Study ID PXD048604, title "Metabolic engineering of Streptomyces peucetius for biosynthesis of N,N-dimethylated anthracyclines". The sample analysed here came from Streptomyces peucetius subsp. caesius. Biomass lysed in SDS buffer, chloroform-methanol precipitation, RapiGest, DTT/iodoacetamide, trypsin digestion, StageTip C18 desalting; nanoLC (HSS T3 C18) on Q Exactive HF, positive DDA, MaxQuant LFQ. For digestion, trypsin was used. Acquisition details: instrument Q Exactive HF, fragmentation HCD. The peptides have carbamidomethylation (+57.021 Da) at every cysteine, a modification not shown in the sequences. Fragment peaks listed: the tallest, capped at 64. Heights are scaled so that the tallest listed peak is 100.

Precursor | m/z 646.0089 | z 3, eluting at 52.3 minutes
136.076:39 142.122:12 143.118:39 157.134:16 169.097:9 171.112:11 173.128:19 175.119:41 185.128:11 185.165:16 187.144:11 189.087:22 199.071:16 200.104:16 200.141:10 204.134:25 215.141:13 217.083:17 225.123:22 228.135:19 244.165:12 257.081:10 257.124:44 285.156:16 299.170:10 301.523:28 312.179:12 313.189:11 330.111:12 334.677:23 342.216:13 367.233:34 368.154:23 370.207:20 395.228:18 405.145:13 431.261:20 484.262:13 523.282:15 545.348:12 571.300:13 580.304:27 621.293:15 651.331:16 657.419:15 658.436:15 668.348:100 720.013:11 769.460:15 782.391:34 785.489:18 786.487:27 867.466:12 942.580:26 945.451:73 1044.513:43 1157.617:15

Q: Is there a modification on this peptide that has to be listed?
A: Affirmative: cyclisation to pyroglutamate on the N-terminus.

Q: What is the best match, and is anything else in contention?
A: (-17.03)-QLGLQGAQLVYNPSATHR
Conf.: 0.99

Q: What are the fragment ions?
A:
m/z 175.119: y1 +R
m/z 312.179: y2 +H
m/z 484.262: y4 +AT
m/z 571.300: y5 +S
m/z 668.348: y6 +P
m/z 334.677: y6 2+
m/z 782.391: y7 +N
m/z 945.451: y8 +Y
m/z 1044.513: y9 +V
m/z 1157.617: y10 +L
m/z 225.123: b2 +(-17.03)-QL
m/z 395.228: b4 +GL
m/z 523.282: b5 +Q
m/z 580.304: b6 +G
m/z 367.233: a4
m/z 143.118: internal-LG-CO
m/z 171.112: internal-LG
m/z 200.104: internal-AQ
m/z 257.124: internal-QGA
m/z 299.170: internal-GLQ
m/z 313.189: internal-AQL
m/z 370.207: internal-LQGA
m/z 136.076: immonium Y